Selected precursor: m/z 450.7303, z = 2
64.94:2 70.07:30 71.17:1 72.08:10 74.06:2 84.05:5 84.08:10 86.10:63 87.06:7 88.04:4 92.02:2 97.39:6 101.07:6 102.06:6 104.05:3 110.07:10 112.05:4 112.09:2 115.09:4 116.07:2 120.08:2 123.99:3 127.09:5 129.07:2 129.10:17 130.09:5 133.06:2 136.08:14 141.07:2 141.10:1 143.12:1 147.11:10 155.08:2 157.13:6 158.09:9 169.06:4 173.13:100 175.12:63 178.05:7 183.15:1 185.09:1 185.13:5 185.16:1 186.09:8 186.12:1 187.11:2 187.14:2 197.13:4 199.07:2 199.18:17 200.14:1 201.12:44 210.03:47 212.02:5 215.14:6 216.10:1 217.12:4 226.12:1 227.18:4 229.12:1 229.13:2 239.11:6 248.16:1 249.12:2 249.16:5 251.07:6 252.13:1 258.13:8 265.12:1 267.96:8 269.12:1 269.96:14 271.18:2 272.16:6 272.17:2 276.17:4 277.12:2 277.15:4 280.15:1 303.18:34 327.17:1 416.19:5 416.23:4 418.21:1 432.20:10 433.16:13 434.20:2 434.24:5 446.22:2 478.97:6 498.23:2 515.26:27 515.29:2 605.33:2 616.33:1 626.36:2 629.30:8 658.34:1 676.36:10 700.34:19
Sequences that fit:
#1 SLANPDQR, 0.99
Elemental formula: C36H61N13O14; Precursor mass error: -0.1 ppm; Intensity explained: 55%; Bond coverage: 6 of 7; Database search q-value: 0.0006; Measured neutral mass: 899.446 Da
Peak assignments: y1 (175.12), y2 (303.18), y3 (418.21), y4 (515.26), y4++ (258.13), y5 (629.30), y6 (700.34), b2 (201.12), b3 (272.16), y1-NH3 (158.09), y4-NH3 (498.23), y4-H2O++ (249.12), a2 (173.13), LA-CO internal (157.13), LA internal (185.13), AN internal (186.09), imm. P (70.07), imm. Q-NH3 (84.05), imm. L/I (86.10), imm. N (87.06), imm. D (88.04), imm. Q (101.07), imm. R-NH3 (112.09)

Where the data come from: The enzyme used for digestion was trypsin. Instrument: Q Exactive; fragmentation: HCD.